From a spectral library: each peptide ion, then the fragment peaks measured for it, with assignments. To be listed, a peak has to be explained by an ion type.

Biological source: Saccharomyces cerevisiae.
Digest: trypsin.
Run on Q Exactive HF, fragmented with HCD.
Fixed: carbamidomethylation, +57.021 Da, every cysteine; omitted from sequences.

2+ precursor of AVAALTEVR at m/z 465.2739
'102.055': 21 = immonium E
'115.087': 9 = internal AA-CO
'143.082': 8 = internal AA
'143.118': 100 = a2
'158.093': 9 = y1-NH3
'171.113': 59 = b2
'175.119': 43 = y1
'187.144': 11 = internal LT-CO
'197.129': 43 = internal LT-H2O
'215.139': 35 = internal LT
'242.150': 24 = b3
'274.187': 27 = y2
'403.230': 12 = y3
'504.278': 28 = y4
'617.363': 30 = y5
'688.397': 39 = y6
'759.437': 84 = y7
Probability: 99%